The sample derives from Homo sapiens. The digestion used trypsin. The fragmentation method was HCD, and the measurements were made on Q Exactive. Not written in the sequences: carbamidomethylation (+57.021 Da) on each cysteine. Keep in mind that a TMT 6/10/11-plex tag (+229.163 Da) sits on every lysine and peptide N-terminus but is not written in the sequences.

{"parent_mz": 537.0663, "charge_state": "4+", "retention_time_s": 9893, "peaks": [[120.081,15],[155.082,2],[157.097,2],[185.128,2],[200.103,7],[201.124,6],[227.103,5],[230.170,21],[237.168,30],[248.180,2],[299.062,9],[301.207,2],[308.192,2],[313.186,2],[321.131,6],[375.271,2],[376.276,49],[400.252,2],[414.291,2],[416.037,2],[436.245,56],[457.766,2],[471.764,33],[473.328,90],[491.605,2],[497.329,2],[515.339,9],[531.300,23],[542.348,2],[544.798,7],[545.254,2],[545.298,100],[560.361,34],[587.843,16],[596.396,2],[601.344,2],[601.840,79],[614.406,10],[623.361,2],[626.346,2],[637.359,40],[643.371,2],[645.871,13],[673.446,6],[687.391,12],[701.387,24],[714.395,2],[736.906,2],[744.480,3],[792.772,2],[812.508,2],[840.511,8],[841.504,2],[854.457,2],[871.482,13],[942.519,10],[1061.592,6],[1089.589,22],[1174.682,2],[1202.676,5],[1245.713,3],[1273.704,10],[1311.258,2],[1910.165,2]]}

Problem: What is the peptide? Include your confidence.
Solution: RQELDAFLAQALSPK (0.99)

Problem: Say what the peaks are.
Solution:
- 120.081: immonium F
- 185.128: internal LA
- 200.103: internal AQ
- 201.124: internal LS
- 230.170: tag ion
- 237.168: y2++
- 313.186: b3-H2O++
- 376.276: y1
- 436.245: b5++
- 471.764: b6++
- 473.328: y2
- 542.348: y3-H2O
- 545.298: b7++
- 560.361: y3
- 601.840: b8++
- 626.346: b3-NH3
- 637.359: b9++
- 643.371: b3
- 673.446: y4
- 701.387: b10++
- 736.906: b11++
- 744.480: y5
- 854.457: b5-NH3
- 871.482: b5
- 942.519: b6
- 1061.592: a7
- 1089.589: b7
- 1174.682: a8
- 1202.676: b8
- 1245.713: a9
- 1273.704: b9

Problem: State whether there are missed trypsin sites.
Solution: Missed cleavages: 1; C-terminal to R1.

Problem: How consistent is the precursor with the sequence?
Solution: Against the calculated m/z of 537.0663, the error is +0.1 ppm.

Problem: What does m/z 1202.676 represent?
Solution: The ion b8 gives the peak at m/z 1202.676; it corresponds to the first 8 residues (RQELDAFL), charge 1+.

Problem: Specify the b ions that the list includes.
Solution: b3, b5, b6, b7, b8, b9, b10 and b11.